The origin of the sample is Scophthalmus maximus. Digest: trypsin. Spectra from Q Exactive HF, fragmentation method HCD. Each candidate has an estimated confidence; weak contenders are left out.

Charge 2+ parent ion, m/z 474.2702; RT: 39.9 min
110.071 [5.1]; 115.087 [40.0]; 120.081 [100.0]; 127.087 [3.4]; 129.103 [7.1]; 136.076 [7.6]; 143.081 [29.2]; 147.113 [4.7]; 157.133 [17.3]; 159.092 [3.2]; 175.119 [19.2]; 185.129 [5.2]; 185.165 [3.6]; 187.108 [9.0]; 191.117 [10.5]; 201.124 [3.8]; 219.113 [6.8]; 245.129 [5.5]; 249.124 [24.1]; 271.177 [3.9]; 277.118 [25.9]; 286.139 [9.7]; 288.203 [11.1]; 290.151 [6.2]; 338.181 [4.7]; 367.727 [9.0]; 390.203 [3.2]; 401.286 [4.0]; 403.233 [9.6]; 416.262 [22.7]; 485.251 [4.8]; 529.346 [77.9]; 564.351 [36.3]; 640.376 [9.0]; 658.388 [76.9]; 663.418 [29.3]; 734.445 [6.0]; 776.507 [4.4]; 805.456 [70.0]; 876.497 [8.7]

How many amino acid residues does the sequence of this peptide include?
It contains 8 residues.

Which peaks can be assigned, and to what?
115.087 -> a2, 120.081 -> Imm-F, 143.081 -> b2, 175.119 -> y1, 191.117 -> internal-AF-CO, 219.113 -> internal-AF, 249.124 -> internal-FE-CO, 271.177 -> y2-NH3, 277.118 -> internal-FE, 288.203 -> y2, 290.151 -> b3, 390.203 -> internal-FEL, 403.233 -> y6^2, 416.262 -> y3, 529.346 -> y4, 640.376 -> y5-H2O, 658.388 -> y5, 805.456 -> y6, 876.497 -> y7

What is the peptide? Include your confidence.
AAFELQLR, 99%

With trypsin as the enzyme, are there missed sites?
No, none.